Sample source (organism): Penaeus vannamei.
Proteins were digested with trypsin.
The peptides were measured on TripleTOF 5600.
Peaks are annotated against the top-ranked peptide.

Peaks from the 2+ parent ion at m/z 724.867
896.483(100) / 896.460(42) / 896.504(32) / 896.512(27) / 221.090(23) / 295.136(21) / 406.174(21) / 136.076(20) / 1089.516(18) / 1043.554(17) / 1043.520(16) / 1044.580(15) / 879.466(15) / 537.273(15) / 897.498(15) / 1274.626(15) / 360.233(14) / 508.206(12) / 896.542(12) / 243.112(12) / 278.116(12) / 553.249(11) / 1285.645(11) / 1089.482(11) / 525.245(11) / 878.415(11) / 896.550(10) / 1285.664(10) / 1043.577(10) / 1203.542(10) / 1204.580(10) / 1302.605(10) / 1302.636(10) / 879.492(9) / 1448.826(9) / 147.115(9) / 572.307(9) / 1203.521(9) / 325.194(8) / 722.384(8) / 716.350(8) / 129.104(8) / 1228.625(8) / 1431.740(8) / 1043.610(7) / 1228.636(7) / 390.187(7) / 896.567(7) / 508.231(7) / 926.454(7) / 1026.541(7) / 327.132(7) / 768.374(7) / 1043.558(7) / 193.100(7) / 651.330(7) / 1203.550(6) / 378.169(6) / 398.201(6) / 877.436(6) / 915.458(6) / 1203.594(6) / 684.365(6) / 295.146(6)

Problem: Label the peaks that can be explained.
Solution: [(147.115, "y1"), (572.307, "y5"), (896.504, "y8"), (1043.558, "y9"), (1228.636, "y11"), (1285.664, "y12"), (221.090, "b2"), (278.116, "b3"), (406.174, "b4"), (553.249, "b5"), (877.436, "b8"), (1089.516, "b10"), (1203.550, "b11"), (1302.636, "b12"), (129.104, "y1-H2O"), (879.466, "y8-NH3"), (1026.541, "y9-NH3"), (193.100, "a2"), (525.245, "a5"), (1274.626, "a12"), (716.350, "parent-NH3²⁺"), (243.112, "internal GGQ"), (327.132, "internal PDN"), (136.076, "Imm-Y")]

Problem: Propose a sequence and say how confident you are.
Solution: YGGQFPARPDNVK
Assignment confidence: 99%
Other contenders: none

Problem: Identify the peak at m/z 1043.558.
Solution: Assignment for m/z 1043.558: y9, i.e. the last 9 residues (FPARPDNVK), charge 1+.

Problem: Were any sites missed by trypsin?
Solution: Zero.

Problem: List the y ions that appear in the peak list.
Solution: y1, y5, y8, y9, y11 and y12.